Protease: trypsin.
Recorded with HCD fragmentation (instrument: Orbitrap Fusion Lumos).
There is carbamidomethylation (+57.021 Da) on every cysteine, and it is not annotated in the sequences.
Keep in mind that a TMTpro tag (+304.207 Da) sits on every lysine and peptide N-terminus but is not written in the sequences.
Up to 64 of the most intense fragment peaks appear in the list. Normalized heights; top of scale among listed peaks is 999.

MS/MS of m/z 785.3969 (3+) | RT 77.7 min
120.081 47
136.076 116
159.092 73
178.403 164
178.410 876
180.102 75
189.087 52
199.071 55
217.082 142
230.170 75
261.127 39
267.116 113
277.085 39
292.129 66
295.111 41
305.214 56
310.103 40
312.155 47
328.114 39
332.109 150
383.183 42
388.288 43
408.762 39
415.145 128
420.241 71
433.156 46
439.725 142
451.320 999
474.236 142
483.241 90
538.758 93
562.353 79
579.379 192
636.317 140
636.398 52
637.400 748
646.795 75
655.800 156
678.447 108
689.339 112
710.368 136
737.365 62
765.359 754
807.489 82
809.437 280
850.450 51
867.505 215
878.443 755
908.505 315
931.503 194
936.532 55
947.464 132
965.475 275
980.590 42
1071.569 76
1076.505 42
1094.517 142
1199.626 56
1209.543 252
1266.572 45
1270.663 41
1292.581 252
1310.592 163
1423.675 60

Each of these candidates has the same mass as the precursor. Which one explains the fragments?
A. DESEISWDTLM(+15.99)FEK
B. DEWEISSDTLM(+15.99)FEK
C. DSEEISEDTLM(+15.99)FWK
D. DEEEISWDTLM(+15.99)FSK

Option C.

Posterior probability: 0.99
Assigned peaks:
120.081,imm(F)
159.092,imm(W)
189.087,internal SE-CO
199.071,internal SE-H2O
217.082,internal SE
261.127,internal LM(+15.99)
267.116,internal M(+15.99)F-CO
295.111,internal M(+15.99)F
305.214,whole tag
332.109,internal SED
420.241,b1
433.156,internal SEDT
451.320,y1
636.317,b3
637.400,y2
737.365,a4
765.359,b4
850.450,a5
867.505,y4-CH4SO
878.443,b5
931.503,y4
947.464,b6-H2O
965.475,b6
980.590,y5-CH4SO
1076.505,b7-H2O
1094.517,b7
1209.543,b8
1292.581,b9-H2O
1310.592,b9
1423.675,b10